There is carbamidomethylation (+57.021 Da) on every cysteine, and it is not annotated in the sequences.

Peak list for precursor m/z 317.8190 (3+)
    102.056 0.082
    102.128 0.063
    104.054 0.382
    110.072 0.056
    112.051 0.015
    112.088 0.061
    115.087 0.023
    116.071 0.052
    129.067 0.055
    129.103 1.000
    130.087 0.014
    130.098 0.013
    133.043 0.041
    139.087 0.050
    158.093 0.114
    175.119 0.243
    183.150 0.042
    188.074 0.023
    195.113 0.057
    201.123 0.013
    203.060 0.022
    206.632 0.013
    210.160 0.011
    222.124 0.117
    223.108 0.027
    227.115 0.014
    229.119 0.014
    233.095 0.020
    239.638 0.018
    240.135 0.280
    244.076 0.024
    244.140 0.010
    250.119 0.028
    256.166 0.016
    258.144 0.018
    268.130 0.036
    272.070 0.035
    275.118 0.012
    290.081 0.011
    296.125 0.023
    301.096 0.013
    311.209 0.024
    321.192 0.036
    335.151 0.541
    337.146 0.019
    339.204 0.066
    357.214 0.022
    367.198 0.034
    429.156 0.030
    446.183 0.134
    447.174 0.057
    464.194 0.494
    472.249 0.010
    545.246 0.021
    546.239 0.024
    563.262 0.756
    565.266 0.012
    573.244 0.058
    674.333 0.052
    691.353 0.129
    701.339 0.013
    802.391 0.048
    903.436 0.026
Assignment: MEKVECR
ID confidence: very high
PTMs: only the fixed ones
Theoretical neutral mass: 950.4314 Da
Error: +4.0 ppm
Explained intensity: 62%
Precursor neutral mass: 950.435 Da
Residues the ladder does not order: M1-E2
Fragment assignments:
mz,ion
102.056,imm(E)
104.054,imm(M)
112.088,imm(R-NH3)
133.043,imm(C(cam))
158.093,y1-NH3
175.119,y1
201.123,int. VE-CO
229.119,int. VE
233.095,a2
240.135,int. EK-H2O
258.144,int. EK
272.070,int. EC-H2O
290.081,int. EC
335.151,y2
339.204,int. EKV-H2O
357.214,int. EKV
446.183,y3-H2O
464.194,y3
546.239,y4-NH3
563.262,y4
674.333,y5-NH3
691.353,y5
802.391,y6-H2O

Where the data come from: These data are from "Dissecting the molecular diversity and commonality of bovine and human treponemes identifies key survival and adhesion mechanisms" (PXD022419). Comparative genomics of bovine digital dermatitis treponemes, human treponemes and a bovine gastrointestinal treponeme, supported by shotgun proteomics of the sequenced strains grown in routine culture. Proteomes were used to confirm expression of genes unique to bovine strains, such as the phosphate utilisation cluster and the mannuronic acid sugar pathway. Sample conditions: material: cell pellet. The proteins underwent trypsin digestion. Spectra were acquired on Q Exactive.